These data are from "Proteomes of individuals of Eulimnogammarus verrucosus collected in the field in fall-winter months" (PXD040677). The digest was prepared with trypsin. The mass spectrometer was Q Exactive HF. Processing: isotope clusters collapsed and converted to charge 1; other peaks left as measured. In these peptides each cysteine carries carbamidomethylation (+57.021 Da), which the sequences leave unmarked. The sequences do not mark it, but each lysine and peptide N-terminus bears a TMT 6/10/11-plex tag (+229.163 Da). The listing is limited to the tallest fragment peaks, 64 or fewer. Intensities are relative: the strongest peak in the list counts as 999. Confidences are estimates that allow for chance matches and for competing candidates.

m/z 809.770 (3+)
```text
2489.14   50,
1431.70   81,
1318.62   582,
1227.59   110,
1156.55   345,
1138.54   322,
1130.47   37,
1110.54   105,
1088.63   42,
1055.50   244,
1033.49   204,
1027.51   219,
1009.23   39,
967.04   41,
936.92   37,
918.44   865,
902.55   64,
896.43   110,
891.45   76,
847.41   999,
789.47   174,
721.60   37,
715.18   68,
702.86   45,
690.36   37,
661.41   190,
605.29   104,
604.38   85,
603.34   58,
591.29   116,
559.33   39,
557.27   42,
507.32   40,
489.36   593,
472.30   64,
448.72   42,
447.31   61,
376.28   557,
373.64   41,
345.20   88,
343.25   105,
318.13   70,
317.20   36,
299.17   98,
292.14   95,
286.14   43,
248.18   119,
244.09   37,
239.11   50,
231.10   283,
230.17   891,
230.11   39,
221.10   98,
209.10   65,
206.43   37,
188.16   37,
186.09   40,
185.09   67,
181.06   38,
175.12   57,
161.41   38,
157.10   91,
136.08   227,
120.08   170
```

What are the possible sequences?
IEMEDAHTALANLQGDLK (very high)

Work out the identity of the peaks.
| m/z | ion |
|---|---|
| 186.09 | internal AN |
| 209.10 | internal AH |
| 221.10 | internal HT-18 |
| 230.17 | whole tag |
| 239.11 | internal HT |
| 286.14 | internal GDL |
| 299.17 | internal LAN |
| 343.25 | b(1) |
| 376.28 | y(1) |
| 472.30 | b(2) |
| 489.36 | y(2) |
| 603.34 | b(3) |
| 604.38 | y(3) |
| 605.29 | b(9)-18(2+) |
| 661.41 | y(4) |
| 789.47 | y(5) |
| 847.41 | b(5) |
| 902.55 | y(6) |
| 918.44 | b(6) |
| 1027.51 | a(7) |
| 1055.50 | b(7) |
| 1138.54 | b(8)-18 |
| 1156.55 | b(8) |
| 1227.59 | b(9) |

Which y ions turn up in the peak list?
y1, y2, y3, y4, y5 and y6.

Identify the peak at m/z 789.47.
Assignment for m/z 789.47: y(5), i.e. the last 5 residues (QGDLK), charge 1+.